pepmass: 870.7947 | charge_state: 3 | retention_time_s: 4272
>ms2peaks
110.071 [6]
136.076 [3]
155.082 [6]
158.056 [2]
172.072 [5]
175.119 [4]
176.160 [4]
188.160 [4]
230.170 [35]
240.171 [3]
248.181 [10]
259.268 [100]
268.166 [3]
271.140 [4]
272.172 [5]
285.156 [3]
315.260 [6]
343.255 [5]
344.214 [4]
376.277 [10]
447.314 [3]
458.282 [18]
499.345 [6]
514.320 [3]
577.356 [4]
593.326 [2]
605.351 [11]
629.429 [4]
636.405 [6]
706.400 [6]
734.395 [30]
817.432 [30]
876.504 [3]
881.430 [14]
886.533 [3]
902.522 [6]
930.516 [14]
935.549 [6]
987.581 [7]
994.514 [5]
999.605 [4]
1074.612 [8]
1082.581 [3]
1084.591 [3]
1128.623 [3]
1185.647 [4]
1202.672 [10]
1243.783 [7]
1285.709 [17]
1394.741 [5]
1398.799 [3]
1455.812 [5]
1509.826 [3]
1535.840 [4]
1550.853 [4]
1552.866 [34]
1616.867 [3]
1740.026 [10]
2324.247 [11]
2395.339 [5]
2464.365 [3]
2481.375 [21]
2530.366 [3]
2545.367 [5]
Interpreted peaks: y1 = 175.119; tag ion = 230.170; internal IPG = 268.166; y2 = 272.172; a1 = 315.260; b1 = 343.255; b2 = 458.282; a3 = 577.356; y8-NH3^2 = 593.326; b3 = 605.351; y3 = 629.429; a4 = 706.400; b4 = 734.395; b5-CH4SO = 817.432; b5 = 881.430; y5 = 886.533; b6-CH4SO = 930.516; y6 = 987.581; b6 = 994.514; y7 = 1074.612; b8-CH4SO = 1084.591; y8-NH3 = 1185.647; y8 = 1202.672; y9-CH4SO = 1285.709; y10-CH4SO = 1398.799; y11-CH4SO = 1455.812; y12-CH4SO = 1552.866; y12 = 1616.867
Plausible peptides:
1. (+229.16)-LDFEM(+15.99)IPGIM(+15.99)QSTQEK(+229.16)PR | 0.99
Molecular formula: C108[13C]8H190N26[15N]2O35S2
Monoisotopic mass: 2609.3599 Da
Matched intensity: 51%
Bond coverage: 13 of 17
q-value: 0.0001
Protein's organism: Bacillus subtilis
Precursor neutral mass: 2609.362 Da

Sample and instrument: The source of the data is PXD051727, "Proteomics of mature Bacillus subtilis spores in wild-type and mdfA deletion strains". Biological source: Bacillus subtilis PY79. Recorded for this sample: strain: PY79; material: mature spores; extract: high pH reversed-phase peptide fraction; fraction: 5. The protease used was trypsin. Spectra from Orbitrap Fusion.